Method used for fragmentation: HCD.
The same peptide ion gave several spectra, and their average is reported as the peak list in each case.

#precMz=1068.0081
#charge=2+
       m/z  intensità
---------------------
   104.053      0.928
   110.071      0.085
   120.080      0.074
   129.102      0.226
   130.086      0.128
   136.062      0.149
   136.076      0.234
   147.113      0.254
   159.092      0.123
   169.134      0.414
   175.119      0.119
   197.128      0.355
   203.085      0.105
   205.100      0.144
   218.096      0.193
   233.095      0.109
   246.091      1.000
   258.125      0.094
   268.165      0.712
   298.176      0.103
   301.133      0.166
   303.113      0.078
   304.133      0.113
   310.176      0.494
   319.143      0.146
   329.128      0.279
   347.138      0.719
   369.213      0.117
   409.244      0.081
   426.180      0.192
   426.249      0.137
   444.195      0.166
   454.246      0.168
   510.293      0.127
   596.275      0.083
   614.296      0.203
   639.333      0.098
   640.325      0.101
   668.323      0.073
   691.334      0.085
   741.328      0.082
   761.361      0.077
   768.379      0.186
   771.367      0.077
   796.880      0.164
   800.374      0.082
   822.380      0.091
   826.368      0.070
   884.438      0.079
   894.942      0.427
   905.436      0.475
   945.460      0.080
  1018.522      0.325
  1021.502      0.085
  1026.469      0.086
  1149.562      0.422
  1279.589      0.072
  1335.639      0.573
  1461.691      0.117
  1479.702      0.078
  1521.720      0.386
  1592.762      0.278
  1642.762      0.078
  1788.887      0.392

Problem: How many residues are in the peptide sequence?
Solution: It has 17 residues.

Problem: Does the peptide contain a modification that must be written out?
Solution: Yes - carbamylation on M2.

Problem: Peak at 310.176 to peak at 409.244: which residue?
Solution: The step is 99.068; valine (V) has residue mass 99.068 and matches it.

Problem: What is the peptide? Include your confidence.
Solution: AM(+43.01)TPVAWWMLHEETVYK
Match probability: 99%
Other possibilities: none in contention

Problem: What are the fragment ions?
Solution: b2 (246.09); immonium M (104.05); b3 (347.14); internal PVA (268.17); y10 (1335.64); y2 (310.18); y7 (905.44); y14++ (894.94); y9 (1149.56); internal PV-CO (169.13); y14 (1788.89); y11 (1521.72); internal PV (197.13); y8 (1018.52); b3-H2O (329.13); y12 (1592.76); y1 (147.11); immonium Y (136.08); y1-H2O (129.10); b6 (614.30); a2 (218.10); b4-H2O (426.18); y6 (768.38); internal PVAW (454.25); b4 (444.20); y12++ (796.88); a3 (319.14); y1-NH3 (130.09); y4 (510.29); immonium W (159.09); internal TPVA (369.21); internal TPV (298.18); internal PVAWW (640.33); y5 (639.33); internal AW (258.13); immonium H (110.07); b7 (800.37); y3 (409.24); y15++ (945.46); y11++ (761.36); internal PVAWWM (771.37); y10++ (668.32)

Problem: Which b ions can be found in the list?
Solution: b2, b3, b4, b6 and b7.